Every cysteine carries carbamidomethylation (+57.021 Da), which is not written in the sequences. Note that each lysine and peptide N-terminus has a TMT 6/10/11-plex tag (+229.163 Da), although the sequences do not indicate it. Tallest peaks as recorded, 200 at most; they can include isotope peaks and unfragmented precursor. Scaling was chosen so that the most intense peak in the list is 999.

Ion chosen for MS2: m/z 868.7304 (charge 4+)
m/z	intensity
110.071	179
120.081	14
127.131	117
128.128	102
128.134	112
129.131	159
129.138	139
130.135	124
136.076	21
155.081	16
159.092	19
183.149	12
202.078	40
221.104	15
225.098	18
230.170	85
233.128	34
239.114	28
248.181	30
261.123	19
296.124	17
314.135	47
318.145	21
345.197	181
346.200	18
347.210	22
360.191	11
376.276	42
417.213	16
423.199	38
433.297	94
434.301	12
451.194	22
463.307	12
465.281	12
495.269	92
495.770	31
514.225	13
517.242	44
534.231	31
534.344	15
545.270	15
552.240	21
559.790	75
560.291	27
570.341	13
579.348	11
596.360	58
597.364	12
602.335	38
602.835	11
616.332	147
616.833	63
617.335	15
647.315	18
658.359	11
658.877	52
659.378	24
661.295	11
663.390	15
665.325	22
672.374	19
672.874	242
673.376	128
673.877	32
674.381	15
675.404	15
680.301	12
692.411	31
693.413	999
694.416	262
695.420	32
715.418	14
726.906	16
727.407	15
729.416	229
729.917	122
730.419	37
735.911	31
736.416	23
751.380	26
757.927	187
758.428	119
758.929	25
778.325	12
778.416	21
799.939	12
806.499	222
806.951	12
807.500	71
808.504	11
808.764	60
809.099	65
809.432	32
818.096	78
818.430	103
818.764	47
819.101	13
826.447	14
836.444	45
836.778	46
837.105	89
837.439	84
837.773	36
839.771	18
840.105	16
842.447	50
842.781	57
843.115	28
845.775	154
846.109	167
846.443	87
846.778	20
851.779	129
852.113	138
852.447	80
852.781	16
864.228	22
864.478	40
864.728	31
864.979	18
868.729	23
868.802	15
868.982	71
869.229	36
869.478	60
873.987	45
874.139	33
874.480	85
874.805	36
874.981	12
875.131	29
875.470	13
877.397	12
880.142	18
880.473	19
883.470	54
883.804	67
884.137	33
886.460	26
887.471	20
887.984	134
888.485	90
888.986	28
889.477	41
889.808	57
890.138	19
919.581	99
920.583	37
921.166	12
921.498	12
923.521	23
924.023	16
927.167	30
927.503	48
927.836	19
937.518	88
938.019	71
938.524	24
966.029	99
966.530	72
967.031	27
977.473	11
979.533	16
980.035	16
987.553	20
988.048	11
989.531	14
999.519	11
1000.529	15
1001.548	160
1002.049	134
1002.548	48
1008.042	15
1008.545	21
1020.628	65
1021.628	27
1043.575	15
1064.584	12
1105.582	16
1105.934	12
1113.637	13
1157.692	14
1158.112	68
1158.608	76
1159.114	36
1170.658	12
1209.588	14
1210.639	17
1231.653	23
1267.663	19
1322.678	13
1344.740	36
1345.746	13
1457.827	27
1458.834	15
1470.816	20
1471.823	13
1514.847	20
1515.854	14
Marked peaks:
imm H	110.071
tag reporter	127.131
tag reporter	128.128
tag reporter	128.134
tag reporter	129.131
tag reporter	129.138
tag reporter	130.135
imm Y	136.076
int GP	155.081
int HT-H2O	221.104
whole tag	230.170
int PY-CO	233.128
int HT	239.114
int PY	261.123
int PTD-H2O	296.124
int PTD	314.135
int GPY	318.145
b1	345.197
b1+i	346.200
y4²⁺	347.210
int PYV	360.191
y1	376.276
int GPYV	417.213
y2	433.297
y2+i	434.301
int PTDH	451.194
int HTII	465.281
b5²⁺	495.269
b5²⁺+i	495.770
b3	517.242
int PTDHT	552.240
b6²⁺	559.790
b6²⁺+i	560.291
y8-H2O²⁺	570.341
y8²⁺	579.348
y3	596.360
y3+i	597.364
int KDE	602.335
b7²⁺	616.332
b7²⁺+i	616.833
b7²⁺+2i	617.335
int PTDHTI	665.325
b8²⁺	672.874
b8²⁺+i	673.376
b8²⁺+2i	673.877
b8²⁺+3i	674.381
y4-H2O	675.404
y4	693.413
y4+i	694.416
y4+2i	695.420
int KDEL	715.418
y11-H2O²⁺	726.906
y11-H2O²⁺+i	727.407
b9²⁺	729.416
b9²⁺+i	729.917
b9²⁺+2i	730.419
y11²⁺	735.911
y11²⁺+i	736.416
b10²⁺	757.927
b10²⁺+i	758.428
b10²⁺+2i	758.929
y13²⁺	799.939
y5	806.499
y5+i	807.500
y5+2i	808.504
b19³⁺	818.096
b19³⁺+i	818.430
b19³⁺+2i	818.764
b19³⁺+3i	819.101
b20³⁺	851.779
b20³⁺+i	852.113
b20³⁺+2i	852.447
b20³⁺+3i	852.781
parent-H2O⁴⁺	864.228
parent-NH3⁴⁺	864.478
parent-NH3⁴⁺+i	864.728
parent-NH3⁴⁺+2i	864.979
parent⁴⁺	868.729
parent⁴⁺+i	868.982
parent⁴⁺+2i	869.229
parent⁴⁺+3i	869.478
b12²⁺	887.984
b12²⁺+i	888.485
b12²⁺+2i	888.986
b21³⁺	889.477
b21³⁺+i	889.808
b21³⁺+2i	890.138
y6	919.581
y6+i	920.583
b22³⁺	927.167
b22³⁺+i	927.503
b22³⁺+2i	927.836
b13²⁺	937.518
b13²⁺+i	938.019
b13²⁺+2i	938.524
b14²⁺	966.029
b14²⁺+i	966.530
b14²⁺+2i	967.031
y16²⁺	979.533
y16²⁺+i	980.035
b5	989.531
b15²⁺	1001.548
b15²⁺+i	1002.049
b15²⁺+2i	1002.548
y17²⁺	1008.042
y17²⁺+i	1008.545
y7	1020.628
y7+i	1021.628
y18²⁺	1064.584
y8	1157.692
b18²⁺	1158.112
b18²⁺+i	1158.608
b18²⁺+2i	1159.114
b7	1231.653
b8	1344.740
b8+i	1345.746
b9	1457.827
b9+i	1458.834
y11	1470.816
y11+i	1471.823
b10	1514.847
b10+i	1515.854
Best candidate: N[Deamidated]GDKDELILGPYVGAPTDHTIIPYGK, 0.99
Monoisotopic mass: 3470.8906 Da
Precursor error: +0.6 ppm
Bond coverage: 20 of 25
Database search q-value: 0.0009
Measured neutral mass: 3470.892 Da

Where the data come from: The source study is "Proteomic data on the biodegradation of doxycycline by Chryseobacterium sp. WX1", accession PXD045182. The sample was prepared from Chryseobacterium sp. P567. Digestion was done with trypsin. Spectra were recorded on Orbitrap Exploris 480 using HCD fragmentation.